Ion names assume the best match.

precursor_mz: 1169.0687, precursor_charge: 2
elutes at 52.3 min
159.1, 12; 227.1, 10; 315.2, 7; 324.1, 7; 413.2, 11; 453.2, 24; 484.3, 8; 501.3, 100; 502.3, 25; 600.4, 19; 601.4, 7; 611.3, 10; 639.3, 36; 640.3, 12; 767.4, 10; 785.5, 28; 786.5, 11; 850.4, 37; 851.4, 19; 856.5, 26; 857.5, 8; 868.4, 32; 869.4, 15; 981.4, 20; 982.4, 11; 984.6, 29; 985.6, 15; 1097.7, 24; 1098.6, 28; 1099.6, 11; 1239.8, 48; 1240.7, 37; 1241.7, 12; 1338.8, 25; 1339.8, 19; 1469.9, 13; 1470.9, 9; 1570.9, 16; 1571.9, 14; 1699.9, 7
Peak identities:
| m/z | ion |
|---|---|
| 501.3 | y4 |
| 600.4 | y5 +V |
| 785.5 | y7 +GQ |
| 856.5 | y8 +A |
| 984.6 | y9 +Q |
| 1097.7 | y10 +L |
| 1239.8 | y12 +AA |
| 1338.8 | y13 +V |
| 1469.9 | y14 +M |
| 1570.9 | y15 +T |
| 227.1 | b2 +(pyro)-QD |
| 324.1 | b3 +P |
| 453.2 | b4 +E |
| 639.3 | b5 +W |
| 767.4 | b6 +Q |
| 868.4 | b7 +T |
| 1098.6 | b9 +MV |
| 484.3 | y4-NH3 |
| 850.4 | b7-H2O |
| 981.4 | b8-H2O |
| 611.3 | a5 |
| 159.1 | immonium W |
| 502.3 | y4 13C |
| 601.4 | y5 13C |
| 640.3 | b5 13C |
| 786.5 | y7 13C |
| 857.5 | y8 13C |
| 869.4 | b7 13C |
| 985.6 | y9 13C |
| 1099.6 | b9 13C |
| 1240.7 | y12 13C |
| 1339.8 | y13 13C |
| 1470.9 | y14 13C |
| 1571.9 | y15 13C |
Peptide matches:
* (pyro)-QDPEWQTMVAALQAGQVPTQR, 99%
PTMs: cyclisation to pyroglutamate on the N-terminus
Elemental formula: C101H157N29O33S
Calculated mass: 2336.1219 Da
Precursor mass error: +0.4 ppm
Cleavages seen: 14 of 20
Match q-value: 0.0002
Protein: Endoglucanase F (celCCF, P37698)
Location: 615-635
Species: Ruminiclostridium cellulolyticum
Stretches of unproven order: Q1-D2, G15-Q16, P18-R21

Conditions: Experimental condition: organism: Ruminiclostridium cellulolyticum + Desulfovibrio vulgaris + Methanospirillum hungatei + Methanosaeta concilii; strain: H10 + Hildenborough + JF-1 + GP6; material: cells (quad-culture cell pellet); medium: modified VM medium with 10 g/L cellulose. Digestion enzyme: trypsin. Spectra were acquired by HCD fragmentation; the instrument was LTQ Orbitrap Elite. Low-resolution MS/MS; allow 0.5 m/z on fragment masses.